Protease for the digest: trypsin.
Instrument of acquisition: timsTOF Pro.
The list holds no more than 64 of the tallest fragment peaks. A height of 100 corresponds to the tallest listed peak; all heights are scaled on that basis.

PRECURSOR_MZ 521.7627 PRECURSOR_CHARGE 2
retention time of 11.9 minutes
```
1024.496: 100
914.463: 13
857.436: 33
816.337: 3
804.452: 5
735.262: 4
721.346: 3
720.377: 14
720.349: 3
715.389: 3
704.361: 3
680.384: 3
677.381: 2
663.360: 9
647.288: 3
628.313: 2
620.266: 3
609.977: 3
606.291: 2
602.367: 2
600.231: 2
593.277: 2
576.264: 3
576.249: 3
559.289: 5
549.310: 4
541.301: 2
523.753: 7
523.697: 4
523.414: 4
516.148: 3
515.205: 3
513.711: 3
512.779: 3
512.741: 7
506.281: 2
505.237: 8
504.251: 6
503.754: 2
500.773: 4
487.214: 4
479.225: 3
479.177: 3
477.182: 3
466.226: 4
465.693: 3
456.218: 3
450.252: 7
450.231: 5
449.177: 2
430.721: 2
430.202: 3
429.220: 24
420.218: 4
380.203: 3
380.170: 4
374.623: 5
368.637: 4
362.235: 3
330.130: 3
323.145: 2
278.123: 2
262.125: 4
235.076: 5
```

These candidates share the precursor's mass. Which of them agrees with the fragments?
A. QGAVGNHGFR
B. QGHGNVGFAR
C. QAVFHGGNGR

Option B, QGHGNVGFAR. Ion types: b and y; matched: 4 for A, 10 for B and 1 for C.

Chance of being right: 99%
Assignments:
  450.252 y4
  549.310 y5
  663.360 y6
  720.377 y7
  857.436 y8
  429.220 y8++
  914.463 y9
  323.145 b3
  380.170 b4
  593.277 b6
  477.182 b5-NH3
  576.249 b6-NH3